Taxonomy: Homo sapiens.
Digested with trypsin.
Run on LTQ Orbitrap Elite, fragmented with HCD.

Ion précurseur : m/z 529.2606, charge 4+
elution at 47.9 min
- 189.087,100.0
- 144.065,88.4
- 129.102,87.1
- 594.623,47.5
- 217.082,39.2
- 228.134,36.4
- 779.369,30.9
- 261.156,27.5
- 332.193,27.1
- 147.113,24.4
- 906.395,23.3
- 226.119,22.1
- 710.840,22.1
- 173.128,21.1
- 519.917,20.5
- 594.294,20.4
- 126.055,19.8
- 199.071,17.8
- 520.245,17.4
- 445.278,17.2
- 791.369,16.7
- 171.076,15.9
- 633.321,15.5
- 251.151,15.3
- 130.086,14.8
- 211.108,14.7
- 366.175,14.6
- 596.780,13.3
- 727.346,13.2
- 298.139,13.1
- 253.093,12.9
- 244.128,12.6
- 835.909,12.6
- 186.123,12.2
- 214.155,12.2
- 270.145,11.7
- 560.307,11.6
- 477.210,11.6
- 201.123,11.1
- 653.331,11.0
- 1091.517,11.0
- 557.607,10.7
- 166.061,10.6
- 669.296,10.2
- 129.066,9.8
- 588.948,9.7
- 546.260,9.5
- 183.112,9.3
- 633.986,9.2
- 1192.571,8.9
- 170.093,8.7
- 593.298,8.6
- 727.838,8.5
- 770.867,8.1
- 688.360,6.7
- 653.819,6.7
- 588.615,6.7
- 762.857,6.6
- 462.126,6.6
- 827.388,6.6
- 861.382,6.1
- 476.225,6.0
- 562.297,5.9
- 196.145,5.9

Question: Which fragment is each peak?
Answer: {"147.113": "y1 +K", "261.156": "y2 +N", "332.193": "y3 +A", "445.278": "y4 +I", "560.307": "y5 +D", "688.360": "y6 +Q", "791.369": "y7 +C", "906.395": "y8 +D", "1091.517": "y10 +GK", "546.260": "y10++", "1192.571": "y11 +T", "596.780": "y11++", "653.331": "y12++ +I", "710.840": "y13++ +D", "779.369": "y14++ +H", "519.917": "y14+++", "835.909": "y15++ +I", "557.607": "y15+++", "633.321": "y17+++ +VQ", "217.082": "b2 +DT", "476.225": "b13+++", "129.102": "y1-H2O", "130.086": "y1-NH3", "244.128": "y2-NH3", "770.867": "y14-NH3++", "827.388": "y15-NH3++", "199.071": "b2-H2O", "298.139": "b3-H2O", "653.819": "b12-NH3++", "189.087": "a2", "173.128": "int(TV-CO)", "183.112": "int(TV-H2O)", "186.123": "int(GK)", "201.123": "int(TV)", "228.134": "int(VQ)", "251.151": "int(IH)", "253.093": "int(HD)", "366.175": "int(IHD)", "462.126": "int(DCQD)"}

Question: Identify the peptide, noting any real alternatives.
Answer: DTVQIHDITGKDCQDIANK (99%)

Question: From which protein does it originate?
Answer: Fibrinogen gamma chain (FGG, P02679), residues 167 to 185.

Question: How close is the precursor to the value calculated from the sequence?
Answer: The calculated m/z comes out at 529.2600, for an error of +1.1 ppm.

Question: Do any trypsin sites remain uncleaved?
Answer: Cleavage did not occur after K11; the total is 1.

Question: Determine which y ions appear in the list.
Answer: y1, y2, y3, y4, y5, y6, y7, y8, y10, y11, y12, y13, y14, y15 and y17.